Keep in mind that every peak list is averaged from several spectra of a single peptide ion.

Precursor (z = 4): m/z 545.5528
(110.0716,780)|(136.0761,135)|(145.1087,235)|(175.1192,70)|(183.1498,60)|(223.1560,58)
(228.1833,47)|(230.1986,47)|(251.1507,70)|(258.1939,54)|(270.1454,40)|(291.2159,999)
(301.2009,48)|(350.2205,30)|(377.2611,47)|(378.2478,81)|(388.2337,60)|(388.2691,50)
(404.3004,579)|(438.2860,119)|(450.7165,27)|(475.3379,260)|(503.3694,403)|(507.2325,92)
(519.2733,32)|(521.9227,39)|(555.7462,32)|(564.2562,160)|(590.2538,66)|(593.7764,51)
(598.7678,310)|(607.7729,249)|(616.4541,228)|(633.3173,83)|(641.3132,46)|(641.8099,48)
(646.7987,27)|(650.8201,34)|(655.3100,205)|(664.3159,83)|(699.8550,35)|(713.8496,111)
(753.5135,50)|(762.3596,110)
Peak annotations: 110.0716 [immonium H], 145.1087 [tag ion], 223.1560 [internal HL-28], 251.1507 [internal HL], 291.2159 [y1], 350.2205 [internal LVH], 377.2611 [y5^2], 404.3004 [y2], 503.3694 [y3], 507.2325 [b7^2], 519.2733 [b3], 521.9227 [b12^3], 555.7462 [b8-17^2], 564.2562 [b8^2], 598.7678 [b9-18^2], 607.7729 [b9^2], 616.4541 [y4], 633.3173 [b4], 655.3100 [b10-18^2], 664.3159 [b10^2], 713.8496 [b11^2], 753.5135 [y5], 762.3596 [b5]
Possible sequences:
- (itraq4)-TC(cam)LNEHNNSLVHLVLK(itraq4) (prob. 0.99)
PTMs: an iTRAQ 4-plex tag on the N-terminus, carbamidomethylation on C2 and an iTRAQ 4-plex tag on K16; Elemental formula: C89[13C]6H159N27[15N]2O27S; Theoretical neutral mass: 2178.1823 Da; Bonds covered: 12 of 15; Order not fixed by the main ion series: T1-L3, H6-N7

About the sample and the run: The sample derives from Plasmodium falciparum. These are HCD spectra.